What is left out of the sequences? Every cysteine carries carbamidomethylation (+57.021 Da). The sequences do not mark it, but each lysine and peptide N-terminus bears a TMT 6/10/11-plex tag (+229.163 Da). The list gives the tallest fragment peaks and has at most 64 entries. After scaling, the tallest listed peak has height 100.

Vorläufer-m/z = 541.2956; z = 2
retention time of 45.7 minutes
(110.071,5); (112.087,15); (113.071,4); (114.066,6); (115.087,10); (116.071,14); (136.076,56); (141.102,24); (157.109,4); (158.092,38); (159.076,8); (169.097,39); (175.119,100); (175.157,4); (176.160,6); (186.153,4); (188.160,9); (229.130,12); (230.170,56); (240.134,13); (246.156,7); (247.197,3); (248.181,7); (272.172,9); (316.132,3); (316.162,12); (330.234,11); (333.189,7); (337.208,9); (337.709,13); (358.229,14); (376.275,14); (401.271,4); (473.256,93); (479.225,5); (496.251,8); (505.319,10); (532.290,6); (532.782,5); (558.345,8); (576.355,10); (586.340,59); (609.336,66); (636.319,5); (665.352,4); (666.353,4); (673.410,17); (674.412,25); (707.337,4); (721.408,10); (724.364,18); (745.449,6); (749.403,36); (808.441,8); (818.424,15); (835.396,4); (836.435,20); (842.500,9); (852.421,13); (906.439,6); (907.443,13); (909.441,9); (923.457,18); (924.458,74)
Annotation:
mz,ion
112.087,imm. R-17
136.076,imm. Y
157.109,y1-18
158.092,y1-17
159.076,SA internal
175.119,y1
229.130,y2-17
230.170,tag ion
246.156,y2
316.162,y3-17
330.234,a1
333.189,y3
358.229,b1
473.256,b2
479.225,y4-17
496.251,y4
532.290,prec-18^2
532.782,prec-17^2
558.345,a3
586.340,b3
609.336,y5
707.337,y6-17
721.408,a4
724.364,y6
749.403,b4
808.441,a5
818.424,b5-18
836.435,b5
Top candidate: QDLYSAR (prob. 99%)
Modifications: only the fixed ones
Formula: C44[13C]4H77N12[15N]O15
Calculated mass: 1080.5767 Da
Share of listed intensity explained: 62%
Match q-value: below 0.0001

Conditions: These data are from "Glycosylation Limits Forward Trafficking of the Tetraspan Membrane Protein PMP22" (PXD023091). The biological source of the sample is Homo sapiens. Protein digestion was performed with trypsin. Method used for fragmentation: HCD.